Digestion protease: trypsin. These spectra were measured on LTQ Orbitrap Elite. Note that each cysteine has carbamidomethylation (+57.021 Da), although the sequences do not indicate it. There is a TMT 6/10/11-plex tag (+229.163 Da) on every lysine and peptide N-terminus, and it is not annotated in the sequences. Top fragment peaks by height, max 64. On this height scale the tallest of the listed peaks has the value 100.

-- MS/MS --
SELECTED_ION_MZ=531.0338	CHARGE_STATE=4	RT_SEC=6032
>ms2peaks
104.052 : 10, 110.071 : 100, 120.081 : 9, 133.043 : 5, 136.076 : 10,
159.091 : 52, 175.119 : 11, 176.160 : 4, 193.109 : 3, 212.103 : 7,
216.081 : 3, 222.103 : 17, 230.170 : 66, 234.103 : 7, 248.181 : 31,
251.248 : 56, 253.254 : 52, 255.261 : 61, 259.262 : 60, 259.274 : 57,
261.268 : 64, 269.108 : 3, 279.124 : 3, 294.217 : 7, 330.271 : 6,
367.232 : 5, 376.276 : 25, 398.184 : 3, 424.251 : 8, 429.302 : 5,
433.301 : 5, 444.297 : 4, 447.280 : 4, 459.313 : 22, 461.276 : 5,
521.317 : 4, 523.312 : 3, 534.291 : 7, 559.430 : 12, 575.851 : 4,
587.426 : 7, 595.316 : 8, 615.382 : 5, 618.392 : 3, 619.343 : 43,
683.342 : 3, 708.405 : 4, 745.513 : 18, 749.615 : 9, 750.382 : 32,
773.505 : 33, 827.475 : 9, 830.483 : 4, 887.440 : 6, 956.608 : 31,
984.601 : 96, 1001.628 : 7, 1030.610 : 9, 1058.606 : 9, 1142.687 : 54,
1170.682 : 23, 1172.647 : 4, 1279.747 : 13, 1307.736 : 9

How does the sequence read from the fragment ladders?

The precursor, m/z 531.0338 with charge state 4+, has neutral mass 2120.106 Da.

Take water plus a proton (19.018) as the start and read the y series from the C-terminus:
y1 376.276: +357.258 = K(+229.16)
y2 523.312: +147.036 = M(+15.99)
y3 683.342: +160.030 = C(+57.02)
Mass difference, last y ion to MH+: 1437.77 = a gap of unknown composition

In the b series, reading runs from the N-terminus and begins at a proton (1.007):
b1 587.426: +586.419 = K(+229.16) with the terminal +229.16
b2 773.505: +186.079 = W
b4 984.601: +211.096 = a gap consistent with N + P
b5 1170.682: +186.081 = W
b6 1307.736: +137.054 = H

b 1307.736 plus y 683.342 differs from the neutral mass plus two protons by 131.04 = M

These steps get as far as KW(211.096 Da)WHMCM[Oxidation]K, leaving the gaps open.

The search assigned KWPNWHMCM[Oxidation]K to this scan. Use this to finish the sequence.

The gap of 211.096 is PN, calculated 211.096.
Peptide mass: 2120.109 Da (calculated).

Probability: 98%
Fragment matches: immonium M = 104.052, immonium H = 110.071, immonium C(cam) = 133.043, immonium W = 159.091, tag ion = 230.170, b1^2 = 294.217, y1 = 376.276, internal WPN = 398.184, y2-64 = 459.313, y2 = 523.312, a1 = 559.430, b1 = 587.426, y3-64 = 619.343, y3 = 683.342, a2 = 745.513, y4-64 = 750.382, b2 = 773.505, y5-64 = 887.440, a4 = 956.608, b4 = 984.601, a5 = 1142.687, b5 = 1170.682, a6 = 1279.747, b6 = 1307.736